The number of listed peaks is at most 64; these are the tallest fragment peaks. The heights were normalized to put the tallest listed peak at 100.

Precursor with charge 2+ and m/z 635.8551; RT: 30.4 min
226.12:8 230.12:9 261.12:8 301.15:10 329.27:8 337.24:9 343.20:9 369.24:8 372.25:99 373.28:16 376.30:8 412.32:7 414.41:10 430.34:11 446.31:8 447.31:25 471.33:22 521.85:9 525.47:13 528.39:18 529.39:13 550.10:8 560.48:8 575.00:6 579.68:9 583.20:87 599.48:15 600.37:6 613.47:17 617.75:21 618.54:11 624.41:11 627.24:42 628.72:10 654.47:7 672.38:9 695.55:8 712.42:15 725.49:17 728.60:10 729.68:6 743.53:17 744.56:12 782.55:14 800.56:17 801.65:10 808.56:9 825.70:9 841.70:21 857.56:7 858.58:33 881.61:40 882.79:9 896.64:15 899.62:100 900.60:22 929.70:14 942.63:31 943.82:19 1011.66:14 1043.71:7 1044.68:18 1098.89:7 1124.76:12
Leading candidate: TAGVTLEAGVPQK (prob. 99%)
Mods: none
Elemental formula: C55H95N15O19
Calculated monoisotopic mass: 1269.6929 Da
Precursor mass error: +2.2 ppm
Explained intensity: 57%
Organism: Acanthamoeba castellanii
Precursor neutral mass: 1269.696 Da
Peaks accounted for:
226.12 8 unassigned
230.12 9 b3+
261.12 8 unassigned
301.15 10 unassigned
329.27 8 b4+
337.24 9 unassigned
343.20 9 unassigned
369.24 8 unassigned
372.25 99 y3+
373.28 16 y3+ 13C
376.30 8 unassigned
412.32 7 b5-H2O+
414.41 10 unassigned
430.34 11 b5+
446.31 8 unassigned
447.31 25 unassigned
471.33 22 y4+
521.85 9 unassigned
525.47 13 b6-H2O+
528.39 18 y5+
529.39 13 unassigned
550.10 8 y11++
560.48 8 unassigned
575.00 6 unassigned
579.68 9 unassigned
583.20 87 unassigned
599.48 15 y6+
600.37 6 y6+ 13C
613.47 17 unassigned
617.75 21 unassigned
618.54 11 unassigned
624.41 11 unassigned
627.24 42 parent-H2O++
628.72 10 unassigned
654.47 7 b7-H2O+
672.38 9 b7+
695.55 8 unassigned
712.42 15 unassigned
725.49 17 b8-H2O+
728.60 10 y7+
729.68 6 unassigned
743.53 17 b8+
744.56 12 unassigned
782.55 14 b9-H2O+
800.56 17 b9+
801.65 10 b9+ 13C
808.56 9 unassigned
825.70 9 unassigned
841.70 21 y8+
857.56 7 unassigned
858.58 33 unassigned
881.61 40 b10-H2O+
882.79 9 b10-H2O+ 13C
896.64 15 unassigned
899.62 100 b10+
900.60 22 b10+ 13C
929.70 14 unassigned
942.63 31 y9+
943.82 19 y9+ 13C
1011.66 14 unassigned
1043.71 7 unassigned
1044.68 18 unassigned
1098.89 7 y11+
1124.76 12 b12+

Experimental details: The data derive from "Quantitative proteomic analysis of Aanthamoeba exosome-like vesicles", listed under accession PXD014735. Sample organism: Acanthamoeba castellanii. Proteolytic enzyme: trypsin. Setup: LTQ Orbitrap, CID. Fragment masses are of low resolution, good to about 0.5 m/z.